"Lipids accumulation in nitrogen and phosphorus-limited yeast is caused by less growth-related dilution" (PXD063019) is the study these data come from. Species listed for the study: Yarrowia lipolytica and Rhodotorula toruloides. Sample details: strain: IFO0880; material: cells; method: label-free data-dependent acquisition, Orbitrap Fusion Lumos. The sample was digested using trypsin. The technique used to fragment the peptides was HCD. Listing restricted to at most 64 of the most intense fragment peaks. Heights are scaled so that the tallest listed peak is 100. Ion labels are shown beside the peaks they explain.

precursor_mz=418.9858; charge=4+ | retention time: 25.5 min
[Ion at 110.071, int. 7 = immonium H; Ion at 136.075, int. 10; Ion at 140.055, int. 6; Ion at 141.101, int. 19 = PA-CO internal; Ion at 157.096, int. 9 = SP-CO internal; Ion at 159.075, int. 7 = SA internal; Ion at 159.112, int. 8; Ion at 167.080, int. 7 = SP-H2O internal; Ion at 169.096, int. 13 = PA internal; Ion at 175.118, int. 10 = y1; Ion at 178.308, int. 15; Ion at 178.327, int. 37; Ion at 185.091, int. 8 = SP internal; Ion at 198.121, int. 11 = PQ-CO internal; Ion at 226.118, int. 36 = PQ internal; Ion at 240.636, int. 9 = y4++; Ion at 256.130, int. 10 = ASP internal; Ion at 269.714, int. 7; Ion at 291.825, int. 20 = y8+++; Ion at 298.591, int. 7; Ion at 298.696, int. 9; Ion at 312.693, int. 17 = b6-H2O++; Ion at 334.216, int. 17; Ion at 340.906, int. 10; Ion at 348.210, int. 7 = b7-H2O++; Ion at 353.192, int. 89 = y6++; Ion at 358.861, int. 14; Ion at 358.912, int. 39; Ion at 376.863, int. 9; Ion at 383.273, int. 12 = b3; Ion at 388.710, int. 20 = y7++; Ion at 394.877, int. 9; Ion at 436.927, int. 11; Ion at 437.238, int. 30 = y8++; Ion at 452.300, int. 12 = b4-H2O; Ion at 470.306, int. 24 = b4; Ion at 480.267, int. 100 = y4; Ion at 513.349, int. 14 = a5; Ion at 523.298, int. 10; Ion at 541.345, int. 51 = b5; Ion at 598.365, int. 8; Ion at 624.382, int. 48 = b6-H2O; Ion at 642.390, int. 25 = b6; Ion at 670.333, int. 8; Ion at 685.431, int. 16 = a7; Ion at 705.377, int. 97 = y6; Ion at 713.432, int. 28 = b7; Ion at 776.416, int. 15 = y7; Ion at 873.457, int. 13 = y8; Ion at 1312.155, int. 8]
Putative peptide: RIISATASPAPQPHAR
Reliability: 99%
Formula: C72H121N25O21; Precursor error: -1.7 ppm; Cleavages seen: 10 of 15; Observed mass: 1671.914 Da; Order not shown by the fragments: R1-I3, P11-Q12, P13-A15